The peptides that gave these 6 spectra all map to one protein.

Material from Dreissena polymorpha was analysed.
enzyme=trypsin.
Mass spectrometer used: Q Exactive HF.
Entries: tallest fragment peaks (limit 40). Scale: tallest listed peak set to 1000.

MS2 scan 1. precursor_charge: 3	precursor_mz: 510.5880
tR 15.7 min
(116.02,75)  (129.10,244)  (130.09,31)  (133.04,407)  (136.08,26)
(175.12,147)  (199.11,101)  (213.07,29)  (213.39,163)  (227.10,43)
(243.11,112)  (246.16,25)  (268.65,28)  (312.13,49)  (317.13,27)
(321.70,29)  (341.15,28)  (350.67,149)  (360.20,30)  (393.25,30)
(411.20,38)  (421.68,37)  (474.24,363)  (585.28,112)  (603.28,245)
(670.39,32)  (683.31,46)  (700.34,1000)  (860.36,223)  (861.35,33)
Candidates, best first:
1. IKNQSVC(+57.02)PENNAR (prob. 0.99)
Fragment annotation:
(116.02,75) [?]  (129.10,244) [?]  (130.09,31) [?]  (133.04,407) [imm(C(cam))]  (136.08,26) [?]
(175.12,147) [y1]  (199.11,101) [internal-PE-CO]  (213.07,29) [?]  (213.39,163) [?]  (227.10,43) [internal-PE]
(243.11,112) [internal-NQ]  (246.16,25) [y2]  (268.65,28) [?]  (312.13,49) [?]  (317.13,27) [?]
(321.70,29) [?]  (341.15,28) [internal-PEN]  (350.67,149) [y6++]  (360.20,30) [y3]  (393.25,30) [?]
(411.20,38) [?]  (421.68,37) [y7-H2O++]  (474.24,363) [y4]  (585.28,112) [y5-H2O]  (603.28,245) [y5]
(670.39,32) [b6]  (683.31,46) [y6-NH3]  (700.34,1000) [y6]  (860.36,223) [y7]  (861.35,33) [?]

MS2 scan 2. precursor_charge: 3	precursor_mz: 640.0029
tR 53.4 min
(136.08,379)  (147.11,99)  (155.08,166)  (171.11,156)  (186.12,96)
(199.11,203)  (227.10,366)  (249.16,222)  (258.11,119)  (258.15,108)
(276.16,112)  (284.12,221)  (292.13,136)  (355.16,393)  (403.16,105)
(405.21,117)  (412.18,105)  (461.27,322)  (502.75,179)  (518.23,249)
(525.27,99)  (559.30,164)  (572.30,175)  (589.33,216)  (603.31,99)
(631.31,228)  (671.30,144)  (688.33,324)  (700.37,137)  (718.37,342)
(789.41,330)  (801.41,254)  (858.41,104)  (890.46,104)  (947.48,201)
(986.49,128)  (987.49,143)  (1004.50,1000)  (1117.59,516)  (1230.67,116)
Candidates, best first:
1. LGPEQYILGGTAEQGKEK (prob. 0.99)
Fragment annotation:
(136.08,379) [imm(Y)]  (147.11,99) [y1]  (155.08,166) [internal-GP]  (171.11,156) [b2]  (186.12,96) [internal-GK]
(199.11,203) [internal-PE-CO]  (227.10,366) [internal-PE]  (249.16,222) [?]  (258.11,119) [internal-EQ]  (258.15,108) [y2-H2O]
(276.16,112) [y2]  (284.12,221) [internal-GPE]  (292.13,136) [internal-QY]  (355.16,393) [internal-PEQ]  (403.16,105) [?]
(405.21,117) [internal-QYI]  (412.18,105) [internal-GPEQ]  (461.27,322) [y4]  (502.75,179) [y10++]  (518.23,249) [internal-PEQY]
(525.27,99) [b5]  (559.30,164) [y11++]  (572.30,175) [y5-NH3]  (589.33,216) [y5]  (603.31,99) [?]
(631.31,228) [internal-PEQYI]  (671.30,144) [b6-NH3]  (688.33,324) [b6]  (700.37,137) [y6-H2O]  (718.37,342) [y6]
(789.41,330) [y7]  (801.41,254) [b7]  (858.41,104) [?]  (890.46,104) [y8]  (947.48,201) [y9]
(986.49,128) [y10-H2O]  (987.49,143) [y10-H2O isotope]  (1004.50,1000) [y10]  (1117.59,516) [y11]  (1230.67,116) [y12]

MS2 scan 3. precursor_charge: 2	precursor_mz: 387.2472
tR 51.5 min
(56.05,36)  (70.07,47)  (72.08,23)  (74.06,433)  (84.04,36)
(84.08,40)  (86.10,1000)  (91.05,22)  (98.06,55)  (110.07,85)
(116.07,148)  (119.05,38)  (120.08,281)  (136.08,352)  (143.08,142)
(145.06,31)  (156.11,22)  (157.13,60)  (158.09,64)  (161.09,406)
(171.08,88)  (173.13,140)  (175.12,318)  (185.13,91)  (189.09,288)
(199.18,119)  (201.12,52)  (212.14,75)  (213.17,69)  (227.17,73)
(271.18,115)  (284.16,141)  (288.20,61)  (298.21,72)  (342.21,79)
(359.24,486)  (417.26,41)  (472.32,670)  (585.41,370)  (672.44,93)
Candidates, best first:
1. TSLLAIR (prob. 0.99)
Fragment annotation:
(56.05,36) [?]  (70.07,47) [?]  (72.08,23) [?]  (74.06,433) [a1]  (84.04,36) [?]
(84.08,40) [?]  (86.10,1000) [imm(L/I)]  (91.05,22) [?]  (98.06,55) [?]  (110.07,85) [?]
(116.07,148) [?]  (119.05,38) [?]  (120.08,281) [?]  (136.08,352) [?]  (143.08,142) [?]
(145.06,31) [?]  (156.11,22) [?]  (157.13,60) [internal-LA-CO]  (158.09,64) [y1-NH3]  (161.09,406) [a2]
(171.08,88) [b2-H2O]  (173.13,140) [internal-SL-CO]  (175.12,318) [y1]  (185.13,91) [internal-LA]  (189.09,288) [b2]
(199.18,119) [internal-LL-CO]  (201.12,52) [internal-SL]  (212.14,75) [?]  (213.17,69) [?]  (227.17,73) [internal-LL]
(271.18,115) [y2-NH3]  (284.16,141) [b3-H2O]  (288.20,61) [y2]  (298.21,72) [internal-LLA]  (342.21,79) [y3-NH3]
(359.24,486) [y3]  (417.26,41) [?]  (472.32,670) [y4]  (585.41,370) [y5]  (672.44,93) [y6]

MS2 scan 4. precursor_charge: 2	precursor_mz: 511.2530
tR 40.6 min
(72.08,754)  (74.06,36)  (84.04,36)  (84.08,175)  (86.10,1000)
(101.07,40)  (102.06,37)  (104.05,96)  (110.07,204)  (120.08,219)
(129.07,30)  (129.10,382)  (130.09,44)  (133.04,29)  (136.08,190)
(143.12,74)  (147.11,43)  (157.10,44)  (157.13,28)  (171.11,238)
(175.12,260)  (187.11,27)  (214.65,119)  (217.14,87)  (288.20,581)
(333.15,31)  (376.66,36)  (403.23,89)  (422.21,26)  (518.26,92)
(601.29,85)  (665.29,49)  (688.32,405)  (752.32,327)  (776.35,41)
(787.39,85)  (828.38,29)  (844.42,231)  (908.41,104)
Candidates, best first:
1. LGVSM(+15.99)DDLR (prob. 0.99)
Fragment annotation:
(72.08,754) [imm(V)]  (74.06,36) [?]  (84.04,36) [?]  (84.08,175) [?]  (86.10,1000) [imm(L/I)]
(101.07,40) [?]  (102.06,37) [?]  (104.05,96) [imm(M)]  (110.07,204) [?]  (120.08,219) [?]
(129.07,30) [?]  (129.10,382) [internal-GV-CO]  (130.09,44) [?]  (133.04,29) [?]  (136.08,190) [?]
(143.12,74) [a2]  (147.11,43) [?]  (157.10,44) [internal-GV]  (157.13,28) [?]  (171.11,238) [b2]
(175.12,260) [y1]  (187.11,27) [internal-VS]  (214.65,119) [?]  (217.14,87) [?]  (288.20,581) [y2]
(333.15,31) [y5++]  (376.66,36) [y6++]  (403.23,89) [y3]  (422.21,26) [?]  (518.26,92) [y4]
(601.29,85) [y5-CH4SO]  (665.29,49) [y5]  (688.32,405) [y6-CH4SO]  (752.32,327) [y6]  (776.35,41) [?]
(787.39,85) [y7-CH4SO]  (828.38,29) [?]  (844.42,231) [?]  (908.41,104) [y8]

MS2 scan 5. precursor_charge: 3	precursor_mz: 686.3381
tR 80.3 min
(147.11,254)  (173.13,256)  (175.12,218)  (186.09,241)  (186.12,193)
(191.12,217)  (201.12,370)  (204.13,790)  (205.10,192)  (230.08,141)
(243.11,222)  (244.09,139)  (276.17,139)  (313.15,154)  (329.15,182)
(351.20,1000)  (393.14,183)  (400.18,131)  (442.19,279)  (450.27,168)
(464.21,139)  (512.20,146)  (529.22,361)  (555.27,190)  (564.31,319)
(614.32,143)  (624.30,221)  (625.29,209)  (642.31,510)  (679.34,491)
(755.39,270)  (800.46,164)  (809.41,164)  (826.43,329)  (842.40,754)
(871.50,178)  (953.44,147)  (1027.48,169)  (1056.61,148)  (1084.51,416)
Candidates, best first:
1. SPTNELIAFGGQYDNVFGK (prob. 0.99)
Fragment annotation:
(147.11,254) [y1]  (173.13,256) [?]  (175.12,218) [?]  (186.09,241) [internal-GQ]  (186.12,193) [y2-H2O]
(191.12,217) [?]  (201.12,370) [?]  (204.13,790) [y2]  (205.10,192) [internal-FG]  (230.08,141) [internal-DN]
(243.11,222) [internal-GGQ]  (244.09,139) [internal-NE]  (276.17,139) [?]  (313.15,154) [internal-PTN]  (329.15,182) [internal-DNV]
(351.20,1000) [y3]  (393.14,183) [internal-YDN]  (400.18,131) [b4]  (442.19,279) [internal-PTNE]  (450.27,168) [y4]
(464.21,139) [?]  (512.20,146) [b5-NH3]  (529.22,361) [b5]  (555.27,190) [internal-PTNEL]  (564.31,319) [y5]
(614.32,143) [a6]  (624.30,221) [b6-H2O]  (625.29,209) [b6-NH3]  (642.31,510) [b6]  (679.34,491) [y6]
(755.39,270) [b7]  (800.46,164) [?]  (809.41,164) [b8-NH3]  (826.43,329) [b8]  (842.40,754) [y7]
(871.50,178) [?]  (953.44,147) [y8-NH3]  (1027.48,169) [y9]  (1056.61,148) [?]  (1084.51,416) [y10]

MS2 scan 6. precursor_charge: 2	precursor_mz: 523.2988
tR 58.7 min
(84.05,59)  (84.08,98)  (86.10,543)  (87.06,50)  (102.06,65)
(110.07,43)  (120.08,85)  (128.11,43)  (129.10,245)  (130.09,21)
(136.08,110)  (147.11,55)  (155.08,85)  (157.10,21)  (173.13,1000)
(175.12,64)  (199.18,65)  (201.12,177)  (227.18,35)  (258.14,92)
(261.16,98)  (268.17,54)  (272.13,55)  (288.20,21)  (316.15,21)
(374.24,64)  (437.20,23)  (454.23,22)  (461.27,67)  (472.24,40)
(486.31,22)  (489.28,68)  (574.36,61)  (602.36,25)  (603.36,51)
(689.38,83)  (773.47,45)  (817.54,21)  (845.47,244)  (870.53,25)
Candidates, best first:
1. SIGVDLSLNK (prob. 0.99)
Fragment annotation:
(84.05,59) [?]  (84.08,98) [imm(K-NH3)]  (86.10,543) [imm(L/I)]  (87.06,50) [imm(N)]  (102.06,65) [?]
(110.07,43) [?]  (120.08,85) [?]  (128.11,43) [?]  (129.10,245) [y1-H2O]  (130.09,21) [y1-NH3]
(136.08,110) [?]  (147.11,55) [y1]  (155.08,85) [?]  (157.10,21) [internal-GV]  (173.13,1000) [a2]
(175.12,64) [?]  (199.18,65) [?]  (201.12,177) [b2]  (227.18,35) [?]  (258.14,92) [b3]
(261.16,98) [y2]  (268.17,54) [?]  (272.13,55) [internal-GVD]  (288.20,21) [?]  (316.15,21) [internal-DLS]
(374.24,64) [y3]  (437.20,23) [?]  (454.23,22) [b5-H2O]  (461.27,67) [y4]  (472.24,40) [b5]
(486.31,22) [?]  (489.28,68) [?]  (574.36,61) [y5]  (602.36,25) [?]  (603.36,51) [?]
(689.38,83) [y6]  (773.47,45) [?]  (817.54,21) [?]  (845.47,244) [y8]  (870.53,25) [?]

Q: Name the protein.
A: Vitellogenin domain-containing protein (DPMN_085284, A0A9D3YGL5).